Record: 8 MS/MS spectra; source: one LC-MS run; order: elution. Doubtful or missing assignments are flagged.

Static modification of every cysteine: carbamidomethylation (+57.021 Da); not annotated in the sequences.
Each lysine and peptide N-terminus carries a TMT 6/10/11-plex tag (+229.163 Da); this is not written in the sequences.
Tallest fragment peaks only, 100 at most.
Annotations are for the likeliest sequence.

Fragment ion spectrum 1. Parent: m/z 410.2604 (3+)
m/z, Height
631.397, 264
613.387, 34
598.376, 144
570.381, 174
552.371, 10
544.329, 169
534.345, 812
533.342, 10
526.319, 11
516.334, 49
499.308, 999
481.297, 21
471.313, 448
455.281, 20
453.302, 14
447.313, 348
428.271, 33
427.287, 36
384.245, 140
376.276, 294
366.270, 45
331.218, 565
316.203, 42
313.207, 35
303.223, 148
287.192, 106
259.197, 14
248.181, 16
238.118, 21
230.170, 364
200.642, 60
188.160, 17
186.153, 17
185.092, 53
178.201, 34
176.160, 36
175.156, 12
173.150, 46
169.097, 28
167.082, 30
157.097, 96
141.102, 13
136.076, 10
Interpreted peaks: 141.10: internal PA-CO, 157.10: internal PS-CO, 167.08: internal PS-H2O, 169.10: internal PA, 185.09: internal PS, 230.17: tag ion, 303.22: a1, 316.20: y4^2+, 331.22: b1, 376.28: y1, 428.27: b2, 447.31: y2, 471.31: a3, 481.30: b3-H2O, 499.31: b3, 516.33: y3-H2O, 534.35: y3, 570.38: a4, 598.38: b4, 613.39: y4-H2O, 631.40: y4
Suggested sequence: TPAVPSAK - 99%
Modified residues: only the fixed ones | Molecular formula: C50[13C]8H99N11[15N]2O15 | Precursor mass error: +0.1 ppm

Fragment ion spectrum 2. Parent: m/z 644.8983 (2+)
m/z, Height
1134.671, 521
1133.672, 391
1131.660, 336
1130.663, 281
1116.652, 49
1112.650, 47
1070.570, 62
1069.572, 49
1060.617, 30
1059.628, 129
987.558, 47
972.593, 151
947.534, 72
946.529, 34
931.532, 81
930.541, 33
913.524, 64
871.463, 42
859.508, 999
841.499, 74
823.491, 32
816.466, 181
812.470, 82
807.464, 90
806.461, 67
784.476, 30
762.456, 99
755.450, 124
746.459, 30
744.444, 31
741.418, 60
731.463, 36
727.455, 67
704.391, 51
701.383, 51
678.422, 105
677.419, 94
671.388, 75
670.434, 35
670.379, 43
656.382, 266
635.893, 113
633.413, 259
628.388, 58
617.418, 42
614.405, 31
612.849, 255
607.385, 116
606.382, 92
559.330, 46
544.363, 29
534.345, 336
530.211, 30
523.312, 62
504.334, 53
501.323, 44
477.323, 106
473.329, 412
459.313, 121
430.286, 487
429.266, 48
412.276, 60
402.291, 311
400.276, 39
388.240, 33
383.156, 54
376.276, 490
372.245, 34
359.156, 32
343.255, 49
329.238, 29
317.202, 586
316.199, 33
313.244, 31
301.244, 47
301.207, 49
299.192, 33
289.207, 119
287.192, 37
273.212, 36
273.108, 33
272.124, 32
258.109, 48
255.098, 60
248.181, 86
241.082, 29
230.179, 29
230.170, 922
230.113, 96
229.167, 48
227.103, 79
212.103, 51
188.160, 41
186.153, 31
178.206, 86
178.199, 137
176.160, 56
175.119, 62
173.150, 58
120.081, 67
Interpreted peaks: 230.17: tag ion, 287.19: b1, 376.28: y1, 388.24: b2, 473.33: y2, 501.32: b3, 614.41: b4, 635.89: prec-H2O^2+, 816.47: b6, 913.52: b7
Suggested sequence: GTILSDPK - 80%

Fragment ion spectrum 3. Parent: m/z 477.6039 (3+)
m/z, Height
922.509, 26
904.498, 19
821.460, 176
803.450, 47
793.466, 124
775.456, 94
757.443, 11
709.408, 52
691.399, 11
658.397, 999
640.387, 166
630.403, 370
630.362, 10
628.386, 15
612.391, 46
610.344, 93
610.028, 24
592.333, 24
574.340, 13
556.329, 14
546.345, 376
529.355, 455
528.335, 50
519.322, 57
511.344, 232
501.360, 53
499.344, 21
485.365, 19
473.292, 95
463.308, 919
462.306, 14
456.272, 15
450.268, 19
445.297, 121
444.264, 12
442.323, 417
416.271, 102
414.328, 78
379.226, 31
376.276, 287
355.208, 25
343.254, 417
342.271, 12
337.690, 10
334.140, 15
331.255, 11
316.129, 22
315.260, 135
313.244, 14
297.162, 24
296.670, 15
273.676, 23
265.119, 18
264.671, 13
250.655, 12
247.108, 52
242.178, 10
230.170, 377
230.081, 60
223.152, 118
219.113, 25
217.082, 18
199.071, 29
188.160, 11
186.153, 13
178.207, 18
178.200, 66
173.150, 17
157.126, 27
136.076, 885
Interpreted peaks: 136.08: imm(Y), 199.07: internal SE-H2O, 217.08: internal SE, 223.15: y2-H2O^2+, 230.17: tag ion, 296.67: y3-H2O^2+, 297.16: y3-NH3^2+, 315.26: a1, 343.25: b1, 376.28: y1, 414.33: a2, 442.32: b2, 445.30: y2-H2O, 456.27: prec-CH4SO^3+, 463.31: y2, 501.36: a3, 511.34: b3-H2O, 529.36: b3, 546.35: y3-CH4SO, 592.33: y3-H2O, 610.34: y3, 630.40: a4, 640.39: b4-H2O, 658.40: b4, 709.41: y4-CH4SO, 793.47: a5, 803.45: b5-H2O, 821.46: b5, 904.50: b6-CH4SO
Suggested sequence: LVSEYM[Oxidation]SK - 99%
Modified residues: oxidation on M6 | Molecular formula: C58[13C]8H109N11[15N]2O19S | Precursor mass error: +0.4 ppm

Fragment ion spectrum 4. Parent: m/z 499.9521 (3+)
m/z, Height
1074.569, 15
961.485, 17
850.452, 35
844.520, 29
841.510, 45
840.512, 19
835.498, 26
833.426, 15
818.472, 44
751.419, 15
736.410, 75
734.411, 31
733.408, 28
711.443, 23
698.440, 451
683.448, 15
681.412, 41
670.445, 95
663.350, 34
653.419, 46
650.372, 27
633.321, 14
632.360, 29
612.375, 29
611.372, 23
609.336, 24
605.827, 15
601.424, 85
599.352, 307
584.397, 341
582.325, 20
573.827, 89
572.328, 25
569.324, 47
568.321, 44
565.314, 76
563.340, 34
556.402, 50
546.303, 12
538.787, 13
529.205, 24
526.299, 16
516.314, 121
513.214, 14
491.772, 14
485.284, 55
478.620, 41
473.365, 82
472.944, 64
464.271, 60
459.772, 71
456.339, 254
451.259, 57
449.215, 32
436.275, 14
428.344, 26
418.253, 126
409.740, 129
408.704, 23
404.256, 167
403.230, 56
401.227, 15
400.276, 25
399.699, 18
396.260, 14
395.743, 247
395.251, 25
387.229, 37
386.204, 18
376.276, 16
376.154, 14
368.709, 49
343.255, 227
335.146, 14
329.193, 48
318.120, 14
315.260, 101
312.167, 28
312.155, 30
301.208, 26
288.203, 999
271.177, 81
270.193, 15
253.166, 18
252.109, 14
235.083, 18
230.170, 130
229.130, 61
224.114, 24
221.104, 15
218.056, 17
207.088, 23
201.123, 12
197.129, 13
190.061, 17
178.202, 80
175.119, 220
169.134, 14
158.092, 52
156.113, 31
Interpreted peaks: 158.09: y1-NH3, 175.12: y1, 224.11: internal NH-CO, 230.17: tag ion, 252.11: internal NH, 270.19: y2-H2O, 271.18: y2-NH3, 288.20: y2, 315.26: a1, 343.26: b1, 376.15: internal M[Oxidation]LD, 386.20: y3-NH3, 403.23: y3, 409.74: b5-NH3^2+, 418.25: b5^2+, 428.34: a2, 449.22: y7-NH3^2+, 456.34: b2, 478.62: prec-CH4SO^3+, 491.77: b6^2+, 513.21: internal HM[Oxidation]LD, 516.31: y4, 556.40: a3, 584.40: b3, 599.35: y5-CH4SO, 605.83: b8^2+, 663.35: y5, 670.45: a4, 681.41: b4-NH3, 698.44: b4, 736.41: y6-CH4SO, 818.47: b5-NH3, 835.50: b5, 850.45: y7-CH4SO
Suggested sequence: ILQNHM[Oxidation]LDLR - 99%
Modified residues: oxidation on M6 | Molecular formula: C62[13C]4H113N18[15N]O18S | Precursor mass error: +0.6 ppm

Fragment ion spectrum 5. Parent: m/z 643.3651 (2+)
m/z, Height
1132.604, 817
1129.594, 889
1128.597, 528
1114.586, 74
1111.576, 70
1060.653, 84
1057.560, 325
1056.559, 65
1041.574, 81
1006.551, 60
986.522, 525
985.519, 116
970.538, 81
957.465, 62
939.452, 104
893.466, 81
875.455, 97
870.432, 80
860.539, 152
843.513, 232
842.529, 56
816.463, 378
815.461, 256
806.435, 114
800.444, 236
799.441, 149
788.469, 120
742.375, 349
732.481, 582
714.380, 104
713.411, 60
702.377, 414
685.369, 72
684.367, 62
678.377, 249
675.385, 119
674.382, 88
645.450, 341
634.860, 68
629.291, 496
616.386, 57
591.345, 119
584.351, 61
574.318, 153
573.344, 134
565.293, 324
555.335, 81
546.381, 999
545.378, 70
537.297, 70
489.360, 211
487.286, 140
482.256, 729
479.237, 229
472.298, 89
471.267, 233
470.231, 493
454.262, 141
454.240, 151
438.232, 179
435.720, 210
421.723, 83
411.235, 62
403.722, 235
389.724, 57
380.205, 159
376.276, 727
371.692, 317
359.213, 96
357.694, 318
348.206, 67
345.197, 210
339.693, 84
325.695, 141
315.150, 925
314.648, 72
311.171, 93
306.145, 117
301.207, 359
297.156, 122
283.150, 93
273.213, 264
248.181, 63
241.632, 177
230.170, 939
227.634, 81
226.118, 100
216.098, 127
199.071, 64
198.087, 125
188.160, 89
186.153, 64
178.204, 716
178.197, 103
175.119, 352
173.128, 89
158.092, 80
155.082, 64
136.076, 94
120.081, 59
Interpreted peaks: 158.09: y1-NH3, 175.12: y1, 230.17: tag ion, 273.21: a1, 301.21: b1, 454.24: y5-NH3, 471.27: y5, 487.29: b2, 574.32: b3, 584.35: y6, 674.38: a4, 684.37: b4-H2O, 702.38: b4, 799.44: y8, 815.46: b5, 985.52: y9
Suggested sequence: AWSQLPGAAR - 90%
Modified residues: only the fixed ones | Molecular formula: C55[13C]4H93N16[15N]O15 | Precursor mass error: +1.2 ppm

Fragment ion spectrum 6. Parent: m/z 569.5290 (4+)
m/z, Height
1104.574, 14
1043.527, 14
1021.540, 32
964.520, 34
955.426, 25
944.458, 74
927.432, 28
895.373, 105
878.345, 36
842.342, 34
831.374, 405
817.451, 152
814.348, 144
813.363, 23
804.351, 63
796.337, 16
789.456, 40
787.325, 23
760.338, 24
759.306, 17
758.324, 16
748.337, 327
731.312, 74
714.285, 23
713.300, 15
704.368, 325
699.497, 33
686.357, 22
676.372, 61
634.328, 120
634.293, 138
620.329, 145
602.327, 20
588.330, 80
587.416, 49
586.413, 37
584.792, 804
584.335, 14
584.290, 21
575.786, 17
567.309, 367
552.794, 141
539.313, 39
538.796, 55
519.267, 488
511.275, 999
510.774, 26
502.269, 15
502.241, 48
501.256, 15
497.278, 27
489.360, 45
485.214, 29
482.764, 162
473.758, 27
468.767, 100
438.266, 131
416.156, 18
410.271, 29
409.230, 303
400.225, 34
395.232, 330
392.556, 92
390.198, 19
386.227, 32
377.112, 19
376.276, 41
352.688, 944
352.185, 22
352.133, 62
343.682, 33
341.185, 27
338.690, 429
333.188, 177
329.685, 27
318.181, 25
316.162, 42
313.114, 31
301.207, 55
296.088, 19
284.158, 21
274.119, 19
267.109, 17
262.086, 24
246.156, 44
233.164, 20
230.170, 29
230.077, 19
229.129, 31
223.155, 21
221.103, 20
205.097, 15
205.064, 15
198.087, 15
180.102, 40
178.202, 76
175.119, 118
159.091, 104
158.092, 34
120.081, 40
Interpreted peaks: 120.08: imm(F), 158.09: y1-NH3, 159.09: imm(W), 175.12: y1, 205.06: internal GM[Oxidation], 205.10: internal FG, 229.13: y2-NH3, 230.08: internal ND, 230.17: tag ion, 246.16: y2, 262.09: internal M[Oxidation]N, 267.11: internal HE, 274.12: internal WS, 284.16: b3^2+, 301.21: b1, 316.16: y3-NH3, 318.18: internal IFG, 333.19: y3, 341.19: b7^3+, 343.68: b4-H2O^2+, 352.13: internal FGM[Oxidation], 352.69: b4^2+, 377.11: internal M[Oxidation]ND, 390.20: b8^3+, 400.23: b5-H2O^2+, 409.23: b5^2+, 410.27: a2, 416.16: internal NDW, 438.27: b2, 473.76: b6-H2O^2+, 482.76: b6^2+, 501.26: y4-H2O, 502.24: y4-NH3, 502.27: b7-H2O^2+, 511.28: b7^2+, 519.27: y4, 539.31: a3, 567.31: b3, 575.79: b8-H2O^2+, 584.79: b8^2+, 634.29: y5, 634.33: b9^2+, 676.37: a4, 686.36: b4-H2O, 704.37: b4, 731.31: y6-NH3, 748.34: y6, 789.46: a5, 817.45: b5, 831.37: y7-CH4SO, 878.35: y7-NH3, 895.37: y7, 944.46: y8-CH4SO, 964.52: b6, 1021.54: b7, 1043.53: y9-CH4SO, 1104.57: b8-CH4SO
Suggested sequence: AHEHIFGM[Oxidation]VLM[Oxidation]NDWSAR - 99%
Modified residues: oxidation on M8 and oxidation on M11 | Molecular formula: C97[13C]4H152N27[15N]O28S2 | Precursor mass error: -0.3 ppm

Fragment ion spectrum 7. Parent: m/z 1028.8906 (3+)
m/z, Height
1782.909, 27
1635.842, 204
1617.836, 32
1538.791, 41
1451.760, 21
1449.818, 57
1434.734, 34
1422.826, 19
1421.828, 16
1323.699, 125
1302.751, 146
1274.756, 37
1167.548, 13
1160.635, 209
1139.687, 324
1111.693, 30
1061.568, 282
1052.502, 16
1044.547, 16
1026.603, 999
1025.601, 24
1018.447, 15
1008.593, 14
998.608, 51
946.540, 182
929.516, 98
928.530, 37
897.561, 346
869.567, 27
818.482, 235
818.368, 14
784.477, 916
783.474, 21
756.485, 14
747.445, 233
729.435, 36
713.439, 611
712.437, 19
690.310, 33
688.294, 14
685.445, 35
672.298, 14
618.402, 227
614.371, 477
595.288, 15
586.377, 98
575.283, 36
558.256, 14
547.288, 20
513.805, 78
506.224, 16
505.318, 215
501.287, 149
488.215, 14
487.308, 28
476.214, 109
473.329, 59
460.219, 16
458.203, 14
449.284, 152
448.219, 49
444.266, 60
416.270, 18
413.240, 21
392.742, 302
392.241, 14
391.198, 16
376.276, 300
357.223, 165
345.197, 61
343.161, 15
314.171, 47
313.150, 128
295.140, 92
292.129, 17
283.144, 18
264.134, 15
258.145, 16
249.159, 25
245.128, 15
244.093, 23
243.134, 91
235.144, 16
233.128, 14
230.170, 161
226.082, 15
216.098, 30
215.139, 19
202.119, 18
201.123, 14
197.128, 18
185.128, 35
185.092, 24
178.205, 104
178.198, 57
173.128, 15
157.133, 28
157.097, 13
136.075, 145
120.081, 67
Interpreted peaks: 120.08: imm(F), 136.08: imm(Y), 157.10: internal VG, 157.13: internal AL-CO, 185.09: internal PS, 185.13: internal AL, 215.14: internal LE-CO, 216.10: internal SQ, 230.17: tag ion, 243.13: internal LE, 244.09: internal DQ, 245.13: internal FP, 264.13: internal QY-CO, 292.13: internal QY, 295.14: internal PSQ-H2O, 313.15: internal PSQ, 314.17: internal ALE, 343.16: internal VDQ, 345.20: b1, 376.28: y1, 391.20: internal QYV, 413.24: internal VALE, 416.27: a2, 444.27: b2, 460.22: internal FPSQ, 476.21: internal PSQY, 487.31: y2-H2O, 501.29: b3, 505.32: y2, 506.22: internal QYVD, 575.28: internal PSQYV, 586.38: a4, 614.37: b4, 618.40: y3, 685.45: a5, 690.31: internal PSQYVD, 713.44: b5, 729.44: y4-H2O, 747.45: y4, 756.49: a6, 784.48: b6, 818.48: y5, 869.57: a7, 897.56: b7, 928.53: y6-H2O, 929.52: y6-NH3, 946.54: y6, 998.61: a8, 1008.59: b8-H2O, 1026.60: b8, 1044.55: y7-NH3, 1061.57: y7, 1111.69: a9, 1139.69: b9, 1160.64: y8, 1274.76: a10, 1302.75: b10, 1323.70: y9, 1421.83: a11, 1422.83: a11 isotope, 1434.73: y10-NH3, 1449.82: b11, 1451.76: y10, 1538.79: y11, 1617.84: y12-H2O, 1635.84: y12, 1782.91: y13
Suggested sequence: DVGIVALEIYFPSQYVDQAELEK - 99%
Modified residues: only the fixed ones | Molecular formula: C137[13C]8H224N28[15N]2O43 | Precursor mass error: +0.9 ppm

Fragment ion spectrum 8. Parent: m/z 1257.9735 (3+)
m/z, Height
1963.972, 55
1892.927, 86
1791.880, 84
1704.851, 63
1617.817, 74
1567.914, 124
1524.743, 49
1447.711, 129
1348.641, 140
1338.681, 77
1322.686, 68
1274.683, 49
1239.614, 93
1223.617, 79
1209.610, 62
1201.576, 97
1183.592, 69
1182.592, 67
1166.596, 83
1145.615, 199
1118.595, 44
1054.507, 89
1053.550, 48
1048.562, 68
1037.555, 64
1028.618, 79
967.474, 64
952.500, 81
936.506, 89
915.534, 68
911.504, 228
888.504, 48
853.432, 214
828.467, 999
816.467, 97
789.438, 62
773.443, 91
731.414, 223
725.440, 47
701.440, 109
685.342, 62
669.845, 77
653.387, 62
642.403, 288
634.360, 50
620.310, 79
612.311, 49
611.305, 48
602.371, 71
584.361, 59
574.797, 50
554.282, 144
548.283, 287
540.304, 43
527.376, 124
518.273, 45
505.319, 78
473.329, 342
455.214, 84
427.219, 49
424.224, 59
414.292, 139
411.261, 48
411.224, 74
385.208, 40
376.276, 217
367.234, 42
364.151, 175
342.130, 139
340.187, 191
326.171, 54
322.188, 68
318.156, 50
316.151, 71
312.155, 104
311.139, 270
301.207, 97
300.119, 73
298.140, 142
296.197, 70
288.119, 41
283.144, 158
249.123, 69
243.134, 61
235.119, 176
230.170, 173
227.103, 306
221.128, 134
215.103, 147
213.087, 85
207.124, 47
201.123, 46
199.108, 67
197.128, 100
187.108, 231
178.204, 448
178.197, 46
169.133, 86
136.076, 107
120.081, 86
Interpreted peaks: 136.08: imm(Y), 230.17: tag ion, 288.12: internal TEG, 301.21: b1, 376.28: y1, 414.29: b2, 505.32: y2, 527.38: b3, 634.36: y3, 642.40: b4, 725.44: b5-CH4SO, 731.41: y4, 789.44: b5, 828.47: y5, 888.50: b6-CH4SO, 911.50: y6-CH4SO, 952.50: b6, 1048.56: y7-CH4SO, 1053.55: b7, 1118.60: b8-CH4SO, 1145.62: y8-CH4SO, 1182.59: b8, 1183.59: b8 isotope, 1209.61: y8, 1239.61: b9, 1274.68: b10-CH4SO, 1338.68: b10, 1524.74: b12
Suggested sequence: AIIDM[Oxidation]YTEGVADLEIMILYYPHM[Oxidation]PPEEK - 95%
Modified residues: oxidation on M5 and oxidation on M23 | Molecular formula: C166[13C]8H269N33[15N]2O51S3 | Precursor mass error: +2.2 ppm

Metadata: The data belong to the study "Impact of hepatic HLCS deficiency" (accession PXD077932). Species: Mus musculus. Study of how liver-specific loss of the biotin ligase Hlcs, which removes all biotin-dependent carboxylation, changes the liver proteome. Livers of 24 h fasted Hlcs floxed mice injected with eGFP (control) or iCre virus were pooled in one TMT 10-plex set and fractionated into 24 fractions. Sample details: run type: fraction series; material: liver; genotype: Hlcs floxed; time: 24 h fasted; tmt mix: eGFP-injected control and iCre-injected Hlcs liver knockout; fraction: 6. The proteins underwent trypsin digestion. The peptide ions were fragmented by HCD; the mass spectrometer was Orbitrap Fusion Lumos.